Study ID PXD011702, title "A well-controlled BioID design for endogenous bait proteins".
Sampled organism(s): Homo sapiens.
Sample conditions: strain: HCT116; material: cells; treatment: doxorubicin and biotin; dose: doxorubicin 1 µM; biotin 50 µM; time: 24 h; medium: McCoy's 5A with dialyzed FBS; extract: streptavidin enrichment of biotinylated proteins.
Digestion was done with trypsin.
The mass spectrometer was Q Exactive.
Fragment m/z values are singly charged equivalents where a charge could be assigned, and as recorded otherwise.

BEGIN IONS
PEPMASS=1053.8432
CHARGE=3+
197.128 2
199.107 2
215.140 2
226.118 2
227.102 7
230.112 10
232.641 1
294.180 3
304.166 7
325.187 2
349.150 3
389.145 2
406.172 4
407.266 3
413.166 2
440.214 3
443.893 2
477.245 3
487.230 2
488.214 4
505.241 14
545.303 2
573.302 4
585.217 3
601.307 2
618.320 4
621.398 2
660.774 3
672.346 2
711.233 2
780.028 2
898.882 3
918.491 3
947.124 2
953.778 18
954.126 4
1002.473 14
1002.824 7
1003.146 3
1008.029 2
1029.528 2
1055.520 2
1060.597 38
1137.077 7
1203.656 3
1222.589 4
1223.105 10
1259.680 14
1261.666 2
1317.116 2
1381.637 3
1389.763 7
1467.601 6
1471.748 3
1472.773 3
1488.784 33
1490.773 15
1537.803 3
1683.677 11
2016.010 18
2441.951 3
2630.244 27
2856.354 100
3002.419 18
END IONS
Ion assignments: 2856.354 [y26], 1060.597 [y9], 2630.244 [y24], 304.166 [b3], 1389.763 [y12], 1222.589 [y22^2], 294.180 [y2], 585.217 [internal PEGEGD], 440.214 [internal PQVD], 407.266 [y3], 1008.029 [y17^2], 621.398 [y5], 325.187 [internal PQV], 413.166 [internal PEGE]
Sequence: GVFPEGEGDGSLPEDHFSELPQVDTILFK
Reliability: 90%
Other candidates: none
Modified residues: none
Monoisotopic mass: 3158.5084 Da
Mass error: -0.2 ppm
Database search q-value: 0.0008
Organism: Homo sapiens
Observed mass: 3158.508 Da
Stretches of unproven order: G1-F3, P4-E5, G6-E7, G8-L12, P13-F17, S18-L20, P21-D24, T25-I26, F28-K29